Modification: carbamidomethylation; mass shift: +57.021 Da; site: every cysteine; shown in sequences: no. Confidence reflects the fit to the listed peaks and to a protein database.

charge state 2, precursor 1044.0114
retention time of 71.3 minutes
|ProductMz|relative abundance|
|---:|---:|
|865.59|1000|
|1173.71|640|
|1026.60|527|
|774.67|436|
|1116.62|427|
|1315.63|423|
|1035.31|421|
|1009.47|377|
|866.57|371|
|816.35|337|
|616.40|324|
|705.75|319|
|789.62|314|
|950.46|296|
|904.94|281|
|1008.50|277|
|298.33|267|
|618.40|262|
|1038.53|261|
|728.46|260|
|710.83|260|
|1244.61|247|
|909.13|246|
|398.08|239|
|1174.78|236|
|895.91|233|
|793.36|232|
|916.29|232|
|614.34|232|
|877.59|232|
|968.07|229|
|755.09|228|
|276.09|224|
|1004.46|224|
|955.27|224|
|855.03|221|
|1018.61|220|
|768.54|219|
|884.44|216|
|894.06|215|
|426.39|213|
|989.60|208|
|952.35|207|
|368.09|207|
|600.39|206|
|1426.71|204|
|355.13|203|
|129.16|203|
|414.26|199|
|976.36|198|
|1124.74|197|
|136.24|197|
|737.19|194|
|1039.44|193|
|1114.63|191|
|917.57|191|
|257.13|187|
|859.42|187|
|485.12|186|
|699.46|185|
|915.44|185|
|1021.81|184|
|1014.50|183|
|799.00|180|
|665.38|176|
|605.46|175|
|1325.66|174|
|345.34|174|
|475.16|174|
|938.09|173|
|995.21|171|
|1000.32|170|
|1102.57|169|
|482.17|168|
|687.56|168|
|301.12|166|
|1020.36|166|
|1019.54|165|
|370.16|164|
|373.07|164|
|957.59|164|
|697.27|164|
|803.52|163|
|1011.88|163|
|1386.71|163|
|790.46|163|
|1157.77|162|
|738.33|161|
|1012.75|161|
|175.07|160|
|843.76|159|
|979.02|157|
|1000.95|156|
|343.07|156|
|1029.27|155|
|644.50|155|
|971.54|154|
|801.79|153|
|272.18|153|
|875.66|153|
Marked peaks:
ion	m/z
b2	129.16
y1	175.07
b5	414.26
y4-H2O	600.39
b7	614.34
y4	618.40
y5	705.75
y7	875.66
b12	971.54
precursor-H2O++	1035.31
y10	1116.62
y11	1173.71
y11 13C	1174.78
y12	1244.61
y13	1315.63
y14	1386.71
Assignment: AGGLDLSSAAAGPSGGLSWQER (99%)
Chemical formula: C88H139N27O32; Monoisotopic mass: 2086.0079 Da; Cleavages seen: 12 of 21; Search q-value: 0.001; Measured neutral mass: 2086.008 Da

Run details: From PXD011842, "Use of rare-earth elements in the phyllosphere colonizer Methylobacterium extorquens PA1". Species: Methylorubrum extorquens PA1. The digest was prepared with trypsin. Instrument: Orbitrap Fusion; fragmentation: HCD. The fragment scans are low resolution (about ±0.5 m/z).